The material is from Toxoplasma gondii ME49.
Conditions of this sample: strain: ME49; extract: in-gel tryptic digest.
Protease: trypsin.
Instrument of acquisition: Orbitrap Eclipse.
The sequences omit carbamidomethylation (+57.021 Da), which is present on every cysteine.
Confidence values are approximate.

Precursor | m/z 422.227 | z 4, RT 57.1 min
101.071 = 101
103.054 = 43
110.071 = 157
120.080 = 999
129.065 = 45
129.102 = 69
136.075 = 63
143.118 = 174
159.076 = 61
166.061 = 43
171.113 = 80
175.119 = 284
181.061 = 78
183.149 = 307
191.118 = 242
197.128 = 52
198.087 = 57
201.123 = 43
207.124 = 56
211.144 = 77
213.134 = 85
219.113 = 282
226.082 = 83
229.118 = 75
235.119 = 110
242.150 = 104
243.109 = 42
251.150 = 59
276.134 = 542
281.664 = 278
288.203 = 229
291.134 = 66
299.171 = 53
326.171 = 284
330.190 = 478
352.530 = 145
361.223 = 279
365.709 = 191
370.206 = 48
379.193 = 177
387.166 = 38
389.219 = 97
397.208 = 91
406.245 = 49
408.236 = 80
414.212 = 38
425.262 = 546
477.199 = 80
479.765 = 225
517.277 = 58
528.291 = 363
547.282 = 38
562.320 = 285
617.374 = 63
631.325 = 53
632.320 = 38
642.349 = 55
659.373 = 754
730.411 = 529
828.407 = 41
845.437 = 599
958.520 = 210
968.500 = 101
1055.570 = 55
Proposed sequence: FAGLQNPLDAPHHLR
Estimated probability: 99%
Competing matches: none close
Matched intensity: 89%; Bonds covered: 13 of 14; Protein: RNA methyltransferase (TGME49_285950, S8F8I2); Location: 575-589; Organism: Toxoplasma gondii; Measured neutral mass: 1684.879 Da
What each peak is: 101.07 = Q immonium, 110.07 = H immonium, 120.08 = F immonium, 129.07 = int AG, 143.12 = int GL-CO, 171.11 = int GL, 175.12 = y1, 183.15 = int PL-CO, 191.12 = a2, 201.12 = int LD-CO, 207.12 = int PH-CO, 211.14 = int PL, 213.13 = y3^2+, 219.11 = b2, 229.12 = int LD, 235.12 = int PH, 242.15 = int LQ, 243.11 = int QN, 251.15 = int HL, 276.13 = b3, 281.66 = y4^2+, 288.20 = y2, 299.17 = int GLQ, 326.17 = int PLD, 330.19 = y5^2+, 352.53 = y9^3+, 361.22 = a4, 365.71 = y6^2+, 370.21 = int AGLQ, 389.22 = b4, 397.21 = int PLDA, 408.24 = y3-NH3, 425.26 = y3, 479.77 = y8^2+, 517.28 = b5, 528.29 = y9^2+, 562.32 = y4, 631.33 = b6, 642.35 = y5-NH3, 659.37 = y5, 730.41 = y6, 828.41 = y7-NH3, 845.44 = y7, 958.52 = y8, 1055.57 = y9